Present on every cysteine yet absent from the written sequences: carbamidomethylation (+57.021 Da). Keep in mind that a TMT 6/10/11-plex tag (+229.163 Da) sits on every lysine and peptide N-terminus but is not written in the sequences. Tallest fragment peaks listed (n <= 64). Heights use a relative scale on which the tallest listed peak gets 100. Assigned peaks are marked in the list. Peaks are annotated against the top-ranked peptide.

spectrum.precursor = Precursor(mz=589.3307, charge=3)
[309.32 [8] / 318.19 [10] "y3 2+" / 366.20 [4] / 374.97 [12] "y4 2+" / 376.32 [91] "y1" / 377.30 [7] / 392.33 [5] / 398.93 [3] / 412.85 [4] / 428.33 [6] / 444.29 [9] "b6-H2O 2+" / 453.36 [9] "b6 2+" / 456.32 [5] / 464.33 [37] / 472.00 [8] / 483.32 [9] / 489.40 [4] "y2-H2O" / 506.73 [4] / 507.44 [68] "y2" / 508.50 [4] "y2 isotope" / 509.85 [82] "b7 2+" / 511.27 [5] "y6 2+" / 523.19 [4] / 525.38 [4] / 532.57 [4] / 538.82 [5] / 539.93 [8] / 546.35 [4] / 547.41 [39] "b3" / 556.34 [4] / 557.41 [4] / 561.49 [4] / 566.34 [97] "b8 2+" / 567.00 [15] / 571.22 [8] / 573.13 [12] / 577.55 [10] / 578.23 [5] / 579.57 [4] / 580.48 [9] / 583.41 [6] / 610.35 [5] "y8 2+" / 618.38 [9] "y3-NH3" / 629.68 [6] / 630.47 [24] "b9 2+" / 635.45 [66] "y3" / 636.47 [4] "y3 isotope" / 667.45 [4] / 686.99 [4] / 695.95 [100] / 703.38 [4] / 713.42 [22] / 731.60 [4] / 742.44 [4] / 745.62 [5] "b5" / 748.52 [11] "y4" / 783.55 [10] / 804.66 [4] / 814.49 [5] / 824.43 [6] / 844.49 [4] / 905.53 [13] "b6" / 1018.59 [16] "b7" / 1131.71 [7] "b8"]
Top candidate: M[+15.9949]AVPTCLLQMK
Estimated probability: 0.99
Modifications: oxidation on M1; Calculated monoisotopic mass: 1764.9706 Da; Mass error: -0.2 ppm; Matched intensity: 60%; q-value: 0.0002; Protein match: COMM domain-containing protein 9 (COMMD9, Q9P000); Taxon: Homo sapiens; Stretches of unproven order: M1-V3, P4-T5

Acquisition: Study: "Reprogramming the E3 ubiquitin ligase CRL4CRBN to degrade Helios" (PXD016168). Sample species: Homo sapiens. Experimental condition: run type: fraction series; strain: Jurkat; material: cells; health: T-cell acute lymphoblastic leukemia cell line; time: 4 hours; tmt channels: vehicle (DMSO) x3, ALV1 1 µM, ALV2 1 µM; fraction: 16. Proteins were proteolysed with trypsin. The spectra come from Orbitrap Fusion Lumos, and fragmentation was by CID. Fragment tolerance: 0.5 m/z.